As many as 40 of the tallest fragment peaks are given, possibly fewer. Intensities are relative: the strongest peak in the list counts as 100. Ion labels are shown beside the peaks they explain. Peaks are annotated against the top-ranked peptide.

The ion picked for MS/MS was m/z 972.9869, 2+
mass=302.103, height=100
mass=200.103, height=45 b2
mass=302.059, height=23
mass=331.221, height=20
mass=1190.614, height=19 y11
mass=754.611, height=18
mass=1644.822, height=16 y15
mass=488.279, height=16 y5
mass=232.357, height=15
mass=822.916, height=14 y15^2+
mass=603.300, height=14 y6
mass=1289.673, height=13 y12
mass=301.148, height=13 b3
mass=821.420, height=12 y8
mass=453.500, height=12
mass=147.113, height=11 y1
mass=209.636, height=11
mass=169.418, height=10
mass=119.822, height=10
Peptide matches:
#1 AQTPEEVQQLFADAQAAK, 90%
Calculated mass: 1943.9589 Da
Precursor error: +0.2 ppm
Explained intensity: 44%
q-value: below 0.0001
From protein: PTS fructose transporter subunit IIC (BSQ49_00330, A0A3Q8CXR2)
Organism: Liquorilactobacillus hordei

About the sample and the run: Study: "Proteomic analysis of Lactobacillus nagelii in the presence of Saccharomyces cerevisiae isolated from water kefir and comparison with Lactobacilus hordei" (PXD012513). The digest was prepared with trypsin. Instrument used: Q Exactive HF. Fragmentation used: HCD.